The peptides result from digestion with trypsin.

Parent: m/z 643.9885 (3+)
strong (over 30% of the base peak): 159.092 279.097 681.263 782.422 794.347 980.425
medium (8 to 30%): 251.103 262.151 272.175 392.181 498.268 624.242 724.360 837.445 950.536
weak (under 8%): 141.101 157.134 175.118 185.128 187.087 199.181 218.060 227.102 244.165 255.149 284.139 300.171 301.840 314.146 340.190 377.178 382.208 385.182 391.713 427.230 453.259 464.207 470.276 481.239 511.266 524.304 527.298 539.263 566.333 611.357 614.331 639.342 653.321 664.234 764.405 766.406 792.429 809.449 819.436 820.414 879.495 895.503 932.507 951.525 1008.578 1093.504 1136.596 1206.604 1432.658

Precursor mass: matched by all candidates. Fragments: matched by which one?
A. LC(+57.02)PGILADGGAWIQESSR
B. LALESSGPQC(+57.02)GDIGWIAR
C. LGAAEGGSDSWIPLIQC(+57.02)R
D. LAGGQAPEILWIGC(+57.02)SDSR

D

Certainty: 0.99
Labelled peaks:
mz,ion
681.263,y6
159.092,immonium W
794.347,y7
980.425,y8
262.151,y2
950.536,b10
837.445,b9
724.360,b8
624.242,y5
498.268,b6
272.175,int(LW-CO)
1093.504,y9
932.507,b10-H2O
464.207,y4
1136.596,b11
227.102,int(PE)
300.171,int(LW)
314.146,int(AGGQ)
481.239,b6-NH3
157.134,a2
175.118,y1
185.128,b2
809.449,a9
470.276,int(LWIG)
427.230,b5
664.234,y6-NH3
377.178,y3
1206.604,y10
218.060,int(GC(+57.02))
819.436,b9-H2O
820.414,b9-NH3
Looks chimeric with: DYLIPASPWPK/2 at m/z 643.84, with y2 244.165, b2 279.097, b3 392.181, y4 527.298, y5 614.331, y7 782.422, y8 895.503